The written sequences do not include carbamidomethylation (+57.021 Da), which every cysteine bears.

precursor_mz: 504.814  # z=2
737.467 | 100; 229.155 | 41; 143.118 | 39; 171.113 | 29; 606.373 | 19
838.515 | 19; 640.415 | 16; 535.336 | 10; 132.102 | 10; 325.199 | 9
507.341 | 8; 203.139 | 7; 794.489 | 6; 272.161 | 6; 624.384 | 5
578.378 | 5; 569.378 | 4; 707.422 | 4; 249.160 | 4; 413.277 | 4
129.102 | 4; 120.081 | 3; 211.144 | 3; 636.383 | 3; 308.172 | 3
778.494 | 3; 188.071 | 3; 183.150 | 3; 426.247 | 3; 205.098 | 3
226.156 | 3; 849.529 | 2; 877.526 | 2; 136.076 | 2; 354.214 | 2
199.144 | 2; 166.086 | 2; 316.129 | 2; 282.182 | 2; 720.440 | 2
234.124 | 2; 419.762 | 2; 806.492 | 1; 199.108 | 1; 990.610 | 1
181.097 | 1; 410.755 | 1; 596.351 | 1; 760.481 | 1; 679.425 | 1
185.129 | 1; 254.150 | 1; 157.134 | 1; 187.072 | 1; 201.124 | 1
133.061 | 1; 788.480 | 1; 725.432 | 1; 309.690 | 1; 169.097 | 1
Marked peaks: 132.102 y1, 143.118 a2, 169.097 int. PA, 171.113 b2, 181.097 int. TP-H2O, 183.150 int. PI-CO, 185.129 y2-H2O, 199.108 int. TP, 203.139 y2, 211.144 int. PI, 254.150 b3-H2O, 272.161 b3, 282.182 int. PIA, 325.199 int. PAR, 410.755 y8-H2O++, 413.277 y4, 419.762 y8++, 426.247 int. TPAR, 535.336 int. PARPI, 569.378 y5, 596.351 b6, 606.373 int. PARPIA, 640.415 y6, 720.440 y7-NH3, 737.467 y7, 778.494 a8, 788.480 b8-H2O, 806.492 b8, 838.515 y8, 849.529 a9, 877.526 b9
Ranked matches:
1) GITPARPIAL, 99%
PTMs: none; Theoretical neutral mass: 1007.6128 Da; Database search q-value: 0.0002; Protein's organism: Caenorhabditis elegans; Observed mass: 1007.613 Da; Specificity: one end was not made by the enzyme; Residues the ladder does not order: G1-I2, P7-I8

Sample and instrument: Taxon: Caenorhabditis elegans. Conditions of this sample: strain: syp-4::ha(ie29); gfp::cosa-1(meIs8); genotype: HA-tagged SYP-4, GFP-tagged COSA-1; material: meiotic nuclei from germline; time: young adult (48 hours after L1); medium: peptone-enriched nematode growth medium with E. coli OP50; treatment: bait: anti-HA antibody (SYP-4::HA); extract: anti-HA immunoprecipitation, in-gel digestion. The protease here was chymotrypsin.